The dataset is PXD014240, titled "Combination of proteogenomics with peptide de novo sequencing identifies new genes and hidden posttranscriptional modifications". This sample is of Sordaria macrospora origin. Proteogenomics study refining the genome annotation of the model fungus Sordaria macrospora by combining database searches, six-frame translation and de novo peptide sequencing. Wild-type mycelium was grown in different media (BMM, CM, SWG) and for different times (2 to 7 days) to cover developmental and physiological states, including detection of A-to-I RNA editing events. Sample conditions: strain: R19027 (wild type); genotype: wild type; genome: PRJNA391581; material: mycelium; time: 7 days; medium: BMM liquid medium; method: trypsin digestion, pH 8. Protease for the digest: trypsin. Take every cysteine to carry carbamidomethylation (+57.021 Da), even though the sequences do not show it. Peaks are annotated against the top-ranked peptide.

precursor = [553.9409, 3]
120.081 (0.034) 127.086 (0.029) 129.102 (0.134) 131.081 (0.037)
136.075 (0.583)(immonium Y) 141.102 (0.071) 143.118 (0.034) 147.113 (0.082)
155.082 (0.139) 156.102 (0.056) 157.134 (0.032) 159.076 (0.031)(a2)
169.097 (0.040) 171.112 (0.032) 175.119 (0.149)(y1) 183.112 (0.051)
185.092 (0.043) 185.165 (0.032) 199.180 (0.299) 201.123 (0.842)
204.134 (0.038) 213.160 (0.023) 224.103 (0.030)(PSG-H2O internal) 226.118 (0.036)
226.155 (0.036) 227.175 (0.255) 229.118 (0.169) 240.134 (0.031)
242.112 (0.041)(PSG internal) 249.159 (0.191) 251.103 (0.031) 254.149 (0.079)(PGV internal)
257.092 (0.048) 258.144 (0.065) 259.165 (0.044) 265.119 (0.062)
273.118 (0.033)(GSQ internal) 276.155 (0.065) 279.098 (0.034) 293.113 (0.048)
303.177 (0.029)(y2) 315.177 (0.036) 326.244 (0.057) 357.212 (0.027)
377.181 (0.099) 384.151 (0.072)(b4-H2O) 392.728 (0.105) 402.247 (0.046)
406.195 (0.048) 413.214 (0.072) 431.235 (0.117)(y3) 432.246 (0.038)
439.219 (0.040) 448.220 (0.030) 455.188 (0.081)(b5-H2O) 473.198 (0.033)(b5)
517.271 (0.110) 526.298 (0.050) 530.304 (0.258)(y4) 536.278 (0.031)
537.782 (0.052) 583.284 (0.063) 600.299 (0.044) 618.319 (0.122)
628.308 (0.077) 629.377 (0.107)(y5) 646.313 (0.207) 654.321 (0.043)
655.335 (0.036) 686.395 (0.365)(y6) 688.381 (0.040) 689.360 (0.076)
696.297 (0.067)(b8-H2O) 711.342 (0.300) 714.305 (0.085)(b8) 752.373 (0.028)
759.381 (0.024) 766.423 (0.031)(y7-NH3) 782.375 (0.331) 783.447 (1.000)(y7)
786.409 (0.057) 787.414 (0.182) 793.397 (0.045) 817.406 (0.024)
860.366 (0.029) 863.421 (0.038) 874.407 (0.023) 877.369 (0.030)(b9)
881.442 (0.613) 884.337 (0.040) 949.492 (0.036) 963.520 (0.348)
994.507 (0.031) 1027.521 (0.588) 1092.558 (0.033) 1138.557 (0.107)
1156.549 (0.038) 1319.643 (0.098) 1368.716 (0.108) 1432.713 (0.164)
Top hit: EGSQAPSGYPGVVQQR
Assignment confidence: 99%
Mods: none | Calculated monoisotopic mass: 1658.8012 Da | Error: -0.2 ppm | Intensity explained: 29% | Protein match: Vacuolar protein sorting-associated protein 35 (SMACR_01064, A0A8S8ZM29) | Species: Sordaria macrospora | Observed mass: 1658.801 Da
Probable second peptide in the scan: IIVAGASAYSR, charge 2, m/z 554.31; its peaks: 227.175 [b2], 326.244 [b3], 583.284 [y5], 654.321 [y6], 711.342 [y7], 782.375 [y8], 881.442 [y9]